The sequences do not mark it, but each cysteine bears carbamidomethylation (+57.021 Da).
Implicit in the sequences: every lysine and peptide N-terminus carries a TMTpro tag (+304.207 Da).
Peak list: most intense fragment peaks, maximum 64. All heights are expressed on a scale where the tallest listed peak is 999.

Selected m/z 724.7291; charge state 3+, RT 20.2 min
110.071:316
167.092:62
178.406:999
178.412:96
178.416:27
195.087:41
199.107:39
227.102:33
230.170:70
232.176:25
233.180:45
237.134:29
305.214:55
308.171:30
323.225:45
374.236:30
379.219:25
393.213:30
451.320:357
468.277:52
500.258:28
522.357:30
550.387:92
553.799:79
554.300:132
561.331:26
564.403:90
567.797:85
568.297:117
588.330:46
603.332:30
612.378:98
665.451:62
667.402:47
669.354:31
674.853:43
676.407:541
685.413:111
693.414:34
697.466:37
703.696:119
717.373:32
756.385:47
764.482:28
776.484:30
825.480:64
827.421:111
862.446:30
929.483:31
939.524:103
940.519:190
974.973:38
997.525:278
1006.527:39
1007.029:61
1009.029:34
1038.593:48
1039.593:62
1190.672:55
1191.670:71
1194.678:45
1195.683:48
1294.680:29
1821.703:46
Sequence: YSNSALGHVNCTIK
Conf.: high, 99%
Alternatives: none
Mods: only the fixed ones
Elemental formula: C82[13C]14H156N22[15N]4O28S
Intensity explained: 34%
Bond coverage: 11 of 13
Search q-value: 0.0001
Protein match: Reticulon-4 (RTN4, Q9NQC3)
Residues: 1091-1104
Taxon: Homo sapiens
Interpreted peaks: 110.071 = H immonium; 305.214 = cleaved tag; 308.171 = int LGH; 451.320 = y1; 468.277 = b1; 564.403 = y2; 567.797 = b8^2+; 568.297 = b8^2+ 13C; 588.330 = y7^2+; 665.451 = y3; 669.354 = b3; 756.385 = b4; 825.480 = y4; 827.421 = b5; 939.524 = y5; 997.525 = b7; 1038.593 = y6; 1039.593 = y6 13C

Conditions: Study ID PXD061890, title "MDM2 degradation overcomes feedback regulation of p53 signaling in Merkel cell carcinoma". Sample origin: Homo sapiens. Digestion of the proteins employed trypsin. The instrument in this experiment was Orbitrap Fusion Lumos; ions were fragmented by HCD.